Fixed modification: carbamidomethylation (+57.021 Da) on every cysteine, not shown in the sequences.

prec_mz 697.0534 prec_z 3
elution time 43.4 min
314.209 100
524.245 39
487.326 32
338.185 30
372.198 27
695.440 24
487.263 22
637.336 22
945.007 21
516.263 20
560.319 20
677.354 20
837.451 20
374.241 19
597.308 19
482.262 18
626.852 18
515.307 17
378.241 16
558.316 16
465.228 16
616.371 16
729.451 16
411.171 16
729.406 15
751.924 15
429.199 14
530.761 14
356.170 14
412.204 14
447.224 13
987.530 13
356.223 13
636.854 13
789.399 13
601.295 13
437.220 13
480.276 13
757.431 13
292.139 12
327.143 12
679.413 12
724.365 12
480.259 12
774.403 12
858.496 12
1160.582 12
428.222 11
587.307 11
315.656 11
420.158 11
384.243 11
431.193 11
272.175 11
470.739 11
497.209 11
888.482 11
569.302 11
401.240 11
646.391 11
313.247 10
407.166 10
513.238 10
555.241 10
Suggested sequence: SLLSDAHLHKEELELNLK - 0.99
Modifications: none | Elemental formula: C92H153N25O30 | Monoisotopic mass: 2088.1215 Da | Precursor error: +8.1 ppm | Share of listed intensity explained: 40% | Backbone bonds with an ion: 14 of 17 | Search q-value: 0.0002 | Species: Hordeum vulgare | Precursor neutral mass: 2088.138 Da
Fragment assignments: b_3 = 314.209, y_6-H2O(2+) = 356.223, y_3 = 374.241, b_4 = 401.240, y_4 = 487.326, b_5 = 516.263, internal HKEE = 524.245, y_9(2+) = 558.316, b_6-H2O = 569.302, b_6 = 587.307, y_5 = 616.371, y_10(2+) = 626.852, b_7 = 724.365, y_6 = 729.451, y_12(2+) = 751.924, b_8 = 837.451, y_7 = 858.496, y_15(2+) = 888.482, y_16(2+) = 945.007, y_8 = 987.530

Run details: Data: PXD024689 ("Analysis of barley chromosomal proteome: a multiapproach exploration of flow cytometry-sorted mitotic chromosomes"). Source species: Hordeum vulgare. Experimental condition: strain: Morex. The sample was digested using trypsin. Acquisition instrument: maXis.